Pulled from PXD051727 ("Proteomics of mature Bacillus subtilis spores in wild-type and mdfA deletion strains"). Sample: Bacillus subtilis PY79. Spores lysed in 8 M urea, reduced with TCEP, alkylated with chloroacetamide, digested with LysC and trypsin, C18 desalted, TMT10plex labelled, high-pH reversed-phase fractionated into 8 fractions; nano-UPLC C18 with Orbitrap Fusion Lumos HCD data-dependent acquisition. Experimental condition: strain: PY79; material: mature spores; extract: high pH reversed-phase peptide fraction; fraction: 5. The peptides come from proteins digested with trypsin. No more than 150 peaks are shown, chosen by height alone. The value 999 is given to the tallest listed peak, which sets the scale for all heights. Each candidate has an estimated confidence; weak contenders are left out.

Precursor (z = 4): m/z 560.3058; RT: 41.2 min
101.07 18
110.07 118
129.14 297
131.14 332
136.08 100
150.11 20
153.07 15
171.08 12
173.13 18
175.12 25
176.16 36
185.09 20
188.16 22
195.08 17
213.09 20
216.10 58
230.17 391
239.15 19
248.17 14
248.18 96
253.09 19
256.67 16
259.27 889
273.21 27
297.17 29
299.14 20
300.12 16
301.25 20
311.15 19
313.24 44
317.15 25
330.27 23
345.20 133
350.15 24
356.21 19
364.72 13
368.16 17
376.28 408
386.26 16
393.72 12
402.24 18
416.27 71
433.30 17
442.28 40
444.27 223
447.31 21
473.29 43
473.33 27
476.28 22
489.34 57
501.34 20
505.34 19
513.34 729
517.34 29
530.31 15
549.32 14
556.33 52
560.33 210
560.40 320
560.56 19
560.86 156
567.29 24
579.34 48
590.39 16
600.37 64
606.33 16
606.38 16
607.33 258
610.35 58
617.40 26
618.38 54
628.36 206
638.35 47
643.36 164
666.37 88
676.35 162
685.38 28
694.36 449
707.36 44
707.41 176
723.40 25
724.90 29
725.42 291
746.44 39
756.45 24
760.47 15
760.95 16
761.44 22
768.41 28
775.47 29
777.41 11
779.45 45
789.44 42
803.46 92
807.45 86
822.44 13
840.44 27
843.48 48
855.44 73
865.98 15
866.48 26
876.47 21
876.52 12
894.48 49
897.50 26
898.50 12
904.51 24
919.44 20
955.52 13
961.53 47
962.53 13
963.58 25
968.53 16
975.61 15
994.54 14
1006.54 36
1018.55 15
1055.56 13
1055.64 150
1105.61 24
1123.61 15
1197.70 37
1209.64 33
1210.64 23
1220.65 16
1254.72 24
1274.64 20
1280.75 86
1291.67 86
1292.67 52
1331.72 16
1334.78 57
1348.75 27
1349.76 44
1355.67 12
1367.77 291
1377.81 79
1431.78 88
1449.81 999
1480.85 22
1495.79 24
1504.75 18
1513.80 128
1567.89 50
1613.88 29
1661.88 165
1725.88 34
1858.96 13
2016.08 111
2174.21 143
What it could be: {"[TMT6plex]-DVYSISM[Oxidation]K[TMT6plex]DPDHK[TMT6plex]": "confident"}
Error: -1.3 ppm; Bond coverage: 12 of 12; Neutral mass: 2237.194 Da; Order taken from the database: none
Annotation: 376.28 y1, 513.34 y2, 628.36 y3, 725.42 y4, 840.44 y5, 1197.70 y6, 1431.78 y8, 345.20 b1, 444.27 b2, 607.33 b3, 694.36 b4, 807.45 b5, 894.48 b6, 1513.80 b9, 1725.88 b11, 610.35 y3-H2O, 707.41 y4-H2O, 822.44 y5-H2O, 1280.75 y7-CH4SO, 1367.77 y8-CH4SO, 1480.85 y9-CH4SO, 1567.89 y10-CH4SO, 1613.88 y10-H2O, 676.35 b4-H2O, 789.44 b5-H2O, 876.47 b6-H2O, 1334.78 b8-CH4SO, 1449.81 b9-CH4SO, 1495.79 b9-H2O, 1661.88 b11-CH4SO, 416.27 a2, 579.34 a3, 666.37 a4, 779.45 a5, 866.48 a6, 185.09 int(DP-CO), 213.09 int(DP), 253.09 int(DH), 350.15 int(PDH), 473.29 int(K[TMT6plex]D), 707.36 int(SM[Oxidation]K[TMT6plex]D), 110.07 imm(H), 136.08 imm(Y), 230.17 tag ion, 129.14 reporter ion, 131.14 reporter ion